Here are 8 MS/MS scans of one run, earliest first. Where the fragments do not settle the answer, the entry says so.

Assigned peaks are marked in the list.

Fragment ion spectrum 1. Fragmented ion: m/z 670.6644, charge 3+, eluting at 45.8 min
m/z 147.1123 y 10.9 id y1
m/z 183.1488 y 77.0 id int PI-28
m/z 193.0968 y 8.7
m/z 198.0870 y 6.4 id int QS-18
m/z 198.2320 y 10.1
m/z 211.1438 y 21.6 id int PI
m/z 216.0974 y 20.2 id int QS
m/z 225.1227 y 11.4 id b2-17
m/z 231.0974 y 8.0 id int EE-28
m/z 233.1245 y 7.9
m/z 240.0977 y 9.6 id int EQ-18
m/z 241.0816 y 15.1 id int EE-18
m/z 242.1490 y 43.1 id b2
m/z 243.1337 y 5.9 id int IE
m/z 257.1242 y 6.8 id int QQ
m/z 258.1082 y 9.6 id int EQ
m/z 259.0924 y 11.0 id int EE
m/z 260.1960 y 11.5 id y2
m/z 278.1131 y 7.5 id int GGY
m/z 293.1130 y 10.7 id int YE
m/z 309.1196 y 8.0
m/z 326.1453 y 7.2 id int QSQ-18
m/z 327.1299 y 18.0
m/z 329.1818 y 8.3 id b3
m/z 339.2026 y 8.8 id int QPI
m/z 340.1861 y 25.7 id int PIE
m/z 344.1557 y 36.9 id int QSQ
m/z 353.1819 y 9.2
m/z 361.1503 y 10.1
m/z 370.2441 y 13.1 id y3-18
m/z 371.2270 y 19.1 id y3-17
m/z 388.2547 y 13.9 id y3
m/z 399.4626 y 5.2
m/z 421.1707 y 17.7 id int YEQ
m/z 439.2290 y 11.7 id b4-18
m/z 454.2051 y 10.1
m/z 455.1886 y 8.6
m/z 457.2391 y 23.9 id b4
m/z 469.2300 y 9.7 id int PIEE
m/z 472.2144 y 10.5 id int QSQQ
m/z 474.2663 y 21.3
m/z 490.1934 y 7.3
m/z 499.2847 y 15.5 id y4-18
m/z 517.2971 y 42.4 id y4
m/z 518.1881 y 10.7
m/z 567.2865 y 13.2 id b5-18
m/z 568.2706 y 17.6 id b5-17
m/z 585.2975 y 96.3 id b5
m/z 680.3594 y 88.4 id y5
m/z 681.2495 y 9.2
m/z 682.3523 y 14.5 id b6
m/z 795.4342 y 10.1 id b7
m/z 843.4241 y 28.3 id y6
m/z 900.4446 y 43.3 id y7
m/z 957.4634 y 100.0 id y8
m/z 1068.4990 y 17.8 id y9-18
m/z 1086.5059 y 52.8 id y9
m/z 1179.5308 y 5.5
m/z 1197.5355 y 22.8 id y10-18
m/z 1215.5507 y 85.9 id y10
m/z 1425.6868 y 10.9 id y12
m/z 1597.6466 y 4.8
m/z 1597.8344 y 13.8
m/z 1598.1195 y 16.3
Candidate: IQSQQPIEEGGYYEQIK
Confidence: 0.99
Matched intensity: 86%
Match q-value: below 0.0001
Precursor neutral mass: 2008.971 Da

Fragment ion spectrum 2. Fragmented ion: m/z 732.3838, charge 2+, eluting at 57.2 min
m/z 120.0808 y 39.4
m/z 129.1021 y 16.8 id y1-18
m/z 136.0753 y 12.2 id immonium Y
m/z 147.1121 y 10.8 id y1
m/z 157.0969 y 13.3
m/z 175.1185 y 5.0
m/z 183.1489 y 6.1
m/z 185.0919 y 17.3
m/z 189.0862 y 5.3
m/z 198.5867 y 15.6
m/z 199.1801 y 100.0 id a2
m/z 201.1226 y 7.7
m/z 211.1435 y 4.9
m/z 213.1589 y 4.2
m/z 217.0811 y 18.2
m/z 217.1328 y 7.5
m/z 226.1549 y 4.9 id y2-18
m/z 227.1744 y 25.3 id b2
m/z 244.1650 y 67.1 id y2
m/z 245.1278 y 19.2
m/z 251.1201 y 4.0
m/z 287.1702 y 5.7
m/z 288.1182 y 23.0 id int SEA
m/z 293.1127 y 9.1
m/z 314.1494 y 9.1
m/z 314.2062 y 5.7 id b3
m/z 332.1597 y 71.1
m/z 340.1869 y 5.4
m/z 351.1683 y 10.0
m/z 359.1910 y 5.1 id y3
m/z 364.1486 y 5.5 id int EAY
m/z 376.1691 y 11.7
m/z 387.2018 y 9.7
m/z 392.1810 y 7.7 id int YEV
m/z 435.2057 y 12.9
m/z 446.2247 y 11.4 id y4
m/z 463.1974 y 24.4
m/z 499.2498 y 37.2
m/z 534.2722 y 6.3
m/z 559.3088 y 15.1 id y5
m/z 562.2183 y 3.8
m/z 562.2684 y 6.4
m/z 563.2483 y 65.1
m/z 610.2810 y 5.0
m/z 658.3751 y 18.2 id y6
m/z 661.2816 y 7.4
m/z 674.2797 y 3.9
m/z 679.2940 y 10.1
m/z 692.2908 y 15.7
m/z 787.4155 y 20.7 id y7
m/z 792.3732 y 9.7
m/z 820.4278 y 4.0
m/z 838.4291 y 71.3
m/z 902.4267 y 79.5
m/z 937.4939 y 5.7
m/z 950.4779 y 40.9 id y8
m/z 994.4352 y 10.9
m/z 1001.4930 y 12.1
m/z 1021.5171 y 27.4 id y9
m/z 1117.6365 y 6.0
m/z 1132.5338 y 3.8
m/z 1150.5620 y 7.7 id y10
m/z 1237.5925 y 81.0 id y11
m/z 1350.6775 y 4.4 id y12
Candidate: LISEAYEVLSDPK
Confidence: 0.99
Matched intensity: 42%
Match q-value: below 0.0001
Precursor neutral mass: 1462.753 Da
Likely also present: SPFMVPIEPDM(ox)GK (2+), giving 185.0919 -> b2, 332.1597 -> b3, 351.1683 -> y3, 463.1974 -> b4, 562.2684 -> b5, 563.2483 -> y5, 692.2908 -> y6, 902.4267 -> y8, 1001.4930 -> y9, 1132.5338 -> y10

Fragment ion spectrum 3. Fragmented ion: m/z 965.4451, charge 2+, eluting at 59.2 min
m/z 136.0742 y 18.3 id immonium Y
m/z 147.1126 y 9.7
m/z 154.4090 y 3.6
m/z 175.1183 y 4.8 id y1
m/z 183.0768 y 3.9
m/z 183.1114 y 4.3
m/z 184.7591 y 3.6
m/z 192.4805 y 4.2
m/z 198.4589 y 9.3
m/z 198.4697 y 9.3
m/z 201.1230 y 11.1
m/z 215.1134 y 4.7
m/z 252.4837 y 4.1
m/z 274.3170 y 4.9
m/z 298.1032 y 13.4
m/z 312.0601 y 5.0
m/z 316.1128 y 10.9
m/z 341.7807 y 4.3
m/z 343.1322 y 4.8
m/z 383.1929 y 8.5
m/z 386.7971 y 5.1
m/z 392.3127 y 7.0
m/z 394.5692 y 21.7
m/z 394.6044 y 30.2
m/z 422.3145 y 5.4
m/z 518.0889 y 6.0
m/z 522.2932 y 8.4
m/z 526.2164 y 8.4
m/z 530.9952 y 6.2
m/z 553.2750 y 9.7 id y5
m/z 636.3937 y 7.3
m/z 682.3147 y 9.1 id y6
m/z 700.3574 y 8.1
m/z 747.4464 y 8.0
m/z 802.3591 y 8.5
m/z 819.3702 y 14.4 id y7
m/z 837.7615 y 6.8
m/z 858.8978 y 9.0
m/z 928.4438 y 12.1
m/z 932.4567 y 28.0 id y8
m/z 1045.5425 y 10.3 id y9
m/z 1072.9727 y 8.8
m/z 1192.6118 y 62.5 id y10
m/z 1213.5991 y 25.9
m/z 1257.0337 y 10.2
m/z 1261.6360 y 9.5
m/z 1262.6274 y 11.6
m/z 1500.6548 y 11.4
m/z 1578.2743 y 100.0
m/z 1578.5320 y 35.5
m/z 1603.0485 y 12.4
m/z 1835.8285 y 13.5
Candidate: GTDDYSVFLLHEGSYAR
Confidence: 0.90
Matched intensity: 23%
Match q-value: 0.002
Precursor neutral mass: 1928.876 Da

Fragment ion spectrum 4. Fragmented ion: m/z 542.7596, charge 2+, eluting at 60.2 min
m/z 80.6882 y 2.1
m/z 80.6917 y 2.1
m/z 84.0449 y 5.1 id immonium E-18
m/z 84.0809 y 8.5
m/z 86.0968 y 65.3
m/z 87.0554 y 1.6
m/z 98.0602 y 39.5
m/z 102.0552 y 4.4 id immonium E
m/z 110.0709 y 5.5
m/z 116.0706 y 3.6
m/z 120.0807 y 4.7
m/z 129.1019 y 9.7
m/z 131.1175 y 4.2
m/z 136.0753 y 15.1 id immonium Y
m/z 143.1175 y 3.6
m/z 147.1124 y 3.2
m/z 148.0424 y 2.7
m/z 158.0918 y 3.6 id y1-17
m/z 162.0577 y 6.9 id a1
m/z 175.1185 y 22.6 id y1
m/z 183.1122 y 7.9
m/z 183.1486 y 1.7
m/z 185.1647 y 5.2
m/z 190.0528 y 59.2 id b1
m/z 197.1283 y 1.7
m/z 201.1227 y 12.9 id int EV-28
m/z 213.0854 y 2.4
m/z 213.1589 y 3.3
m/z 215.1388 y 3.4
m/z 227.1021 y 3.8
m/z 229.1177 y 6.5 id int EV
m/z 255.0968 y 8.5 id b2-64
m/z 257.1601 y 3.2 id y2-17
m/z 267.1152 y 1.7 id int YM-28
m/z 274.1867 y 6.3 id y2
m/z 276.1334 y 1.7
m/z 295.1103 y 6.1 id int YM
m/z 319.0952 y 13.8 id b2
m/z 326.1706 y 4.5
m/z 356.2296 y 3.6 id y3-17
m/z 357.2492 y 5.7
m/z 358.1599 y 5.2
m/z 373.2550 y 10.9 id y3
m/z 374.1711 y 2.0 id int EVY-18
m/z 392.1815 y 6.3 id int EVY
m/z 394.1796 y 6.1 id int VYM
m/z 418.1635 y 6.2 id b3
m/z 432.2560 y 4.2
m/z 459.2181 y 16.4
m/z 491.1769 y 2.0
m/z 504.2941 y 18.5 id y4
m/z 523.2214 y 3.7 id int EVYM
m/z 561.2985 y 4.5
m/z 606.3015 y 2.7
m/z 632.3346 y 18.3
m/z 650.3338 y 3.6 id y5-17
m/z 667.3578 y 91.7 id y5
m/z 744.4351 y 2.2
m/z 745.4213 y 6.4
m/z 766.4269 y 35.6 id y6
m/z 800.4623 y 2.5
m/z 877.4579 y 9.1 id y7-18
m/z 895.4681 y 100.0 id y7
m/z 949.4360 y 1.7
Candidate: (ac)-M(ox)EVYMVVR
Confidence: 0.99
Matched intensity: 64%
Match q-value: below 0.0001
Precursor neutral mass: 1083.505 Da
Likely also present: LQNEVDHLEDDLLAEKER (4+), giving 432.2560 -> y3, 561.2985 -> y4, 632.3346 -> y5, 745.4213 -> y6

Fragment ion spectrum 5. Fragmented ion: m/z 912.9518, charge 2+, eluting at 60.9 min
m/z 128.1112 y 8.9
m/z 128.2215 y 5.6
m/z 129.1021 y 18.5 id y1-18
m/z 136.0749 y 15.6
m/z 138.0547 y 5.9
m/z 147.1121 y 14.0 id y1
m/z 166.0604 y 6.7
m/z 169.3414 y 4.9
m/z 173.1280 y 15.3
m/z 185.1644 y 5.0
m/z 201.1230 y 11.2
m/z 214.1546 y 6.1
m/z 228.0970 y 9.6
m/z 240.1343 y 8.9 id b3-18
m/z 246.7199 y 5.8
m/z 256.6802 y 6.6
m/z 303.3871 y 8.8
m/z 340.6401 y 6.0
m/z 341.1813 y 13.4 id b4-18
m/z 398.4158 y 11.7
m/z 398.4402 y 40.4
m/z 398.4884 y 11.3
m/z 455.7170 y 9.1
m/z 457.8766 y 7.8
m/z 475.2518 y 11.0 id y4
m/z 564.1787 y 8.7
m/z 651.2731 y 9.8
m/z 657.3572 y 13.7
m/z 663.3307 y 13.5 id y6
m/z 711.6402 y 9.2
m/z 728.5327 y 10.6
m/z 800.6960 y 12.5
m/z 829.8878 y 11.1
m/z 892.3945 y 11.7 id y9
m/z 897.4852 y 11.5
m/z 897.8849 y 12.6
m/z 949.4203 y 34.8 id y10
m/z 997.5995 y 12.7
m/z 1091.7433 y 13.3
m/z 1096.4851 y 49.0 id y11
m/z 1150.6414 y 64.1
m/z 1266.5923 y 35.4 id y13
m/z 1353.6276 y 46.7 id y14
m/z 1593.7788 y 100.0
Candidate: IGSTLSGLFGGGDSTNVDK
Confidence: 0.90
Matched intensity: 34%
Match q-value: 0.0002
Precursor neutral mass: 1823.889 Da

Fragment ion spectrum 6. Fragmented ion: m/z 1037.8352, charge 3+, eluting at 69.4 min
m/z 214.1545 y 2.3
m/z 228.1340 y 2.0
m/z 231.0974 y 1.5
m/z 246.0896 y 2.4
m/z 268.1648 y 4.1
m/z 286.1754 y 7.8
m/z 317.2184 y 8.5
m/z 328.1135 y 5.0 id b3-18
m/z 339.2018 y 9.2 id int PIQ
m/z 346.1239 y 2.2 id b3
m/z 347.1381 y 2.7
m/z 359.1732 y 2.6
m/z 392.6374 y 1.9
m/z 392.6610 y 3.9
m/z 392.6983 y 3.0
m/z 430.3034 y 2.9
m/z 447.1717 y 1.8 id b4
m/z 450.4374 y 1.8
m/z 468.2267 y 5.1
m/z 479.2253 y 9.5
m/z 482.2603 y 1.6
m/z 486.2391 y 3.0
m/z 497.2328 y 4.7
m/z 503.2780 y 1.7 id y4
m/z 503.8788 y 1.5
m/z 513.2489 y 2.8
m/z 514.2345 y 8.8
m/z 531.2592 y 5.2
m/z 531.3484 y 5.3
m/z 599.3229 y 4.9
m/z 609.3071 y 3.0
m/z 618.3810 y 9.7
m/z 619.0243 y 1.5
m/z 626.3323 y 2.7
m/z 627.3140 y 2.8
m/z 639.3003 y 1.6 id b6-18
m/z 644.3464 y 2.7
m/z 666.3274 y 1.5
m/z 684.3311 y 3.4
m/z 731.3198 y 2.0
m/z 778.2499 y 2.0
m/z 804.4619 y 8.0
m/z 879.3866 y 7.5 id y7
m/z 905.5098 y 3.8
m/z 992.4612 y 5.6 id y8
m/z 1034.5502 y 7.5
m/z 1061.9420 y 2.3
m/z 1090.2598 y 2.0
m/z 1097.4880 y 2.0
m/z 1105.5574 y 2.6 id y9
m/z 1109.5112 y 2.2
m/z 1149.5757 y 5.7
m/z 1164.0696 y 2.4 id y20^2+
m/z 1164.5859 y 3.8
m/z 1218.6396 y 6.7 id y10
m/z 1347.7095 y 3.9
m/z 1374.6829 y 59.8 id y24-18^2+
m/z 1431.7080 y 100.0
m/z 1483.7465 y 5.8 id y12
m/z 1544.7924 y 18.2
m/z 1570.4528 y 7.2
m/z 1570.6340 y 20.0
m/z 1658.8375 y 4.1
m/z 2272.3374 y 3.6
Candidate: DTETPIQPTSTTQDIHQLLLC(cam)SEEQVK
Confidence: 0.90
Matched intensity: 26%
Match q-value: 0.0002
Precursor neutral mass: 3110.484 Da
Likely also present: LATMNLGPQDETWSTLGLK (2+), giving 286.1754 -> b3, 317.2184 -> y3, 430.3034 -> y4, 531.2592 -> b5, 531.3484 -> y5, 618.3810 -> y6, 644.3464 -> b6, 804.4619 -> y7, 905.5098 -> y8, 1034.5502 -> y9, 1149.5757 -> y10, 1431.7080 -> y13, 1544.7924 -> y14, 1658.8375 -> y15

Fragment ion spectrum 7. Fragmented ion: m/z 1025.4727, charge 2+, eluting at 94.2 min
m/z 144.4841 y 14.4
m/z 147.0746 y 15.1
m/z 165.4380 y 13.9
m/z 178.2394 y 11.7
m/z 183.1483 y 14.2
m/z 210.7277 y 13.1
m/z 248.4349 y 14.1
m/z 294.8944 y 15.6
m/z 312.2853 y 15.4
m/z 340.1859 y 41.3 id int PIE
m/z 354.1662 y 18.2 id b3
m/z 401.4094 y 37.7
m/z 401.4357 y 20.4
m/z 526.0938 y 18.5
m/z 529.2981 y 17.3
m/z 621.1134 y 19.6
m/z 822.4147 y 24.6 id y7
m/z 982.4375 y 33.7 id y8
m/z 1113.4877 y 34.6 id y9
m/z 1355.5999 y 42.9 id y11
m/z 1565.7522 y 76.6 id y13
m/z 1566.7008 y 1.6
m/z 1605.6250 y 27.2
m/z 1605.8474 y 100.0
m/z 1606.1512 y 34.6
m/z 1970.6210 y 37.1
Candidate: (pyro)-QLEMPIEIMC(cam)TATC(cam)ITR
Confidence: 0.90
Matched intensity: 38%
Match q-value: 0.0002
Precursor neutral mass: 2048.931 Da

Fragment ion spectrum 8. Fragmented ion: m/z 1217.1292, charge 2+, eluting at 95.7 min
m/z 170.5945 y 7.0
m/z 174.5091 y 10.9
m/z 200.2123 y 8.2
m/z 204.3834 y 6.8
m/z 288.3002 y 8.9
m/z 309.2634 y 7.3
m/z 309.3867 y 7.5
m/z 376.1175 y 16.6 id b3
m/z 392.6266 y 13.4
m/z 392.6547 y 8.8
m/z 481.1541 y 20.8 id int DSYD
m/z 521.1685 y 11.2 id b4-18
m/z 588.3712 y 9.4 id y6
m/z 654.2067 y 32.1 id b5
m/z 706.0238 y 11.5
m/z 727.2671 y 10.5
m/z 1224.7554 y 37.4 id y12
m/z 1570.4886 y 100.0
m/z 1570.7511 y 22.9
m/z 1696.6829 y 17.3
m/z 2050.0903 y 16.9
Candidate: (ac)-MDSYDVITNQPVVIDIGTGILK
Confidence: 0.60
Precursor neutral mass: 2432.244 Da

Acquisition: The sample comes from Schistosoma mansoni. Experimental condition: material: esophageal fragment of adult worm; time: adult, 45 days after mouse infection. Cleaved with trypsin. These spectra were measured on Q Exactive HF.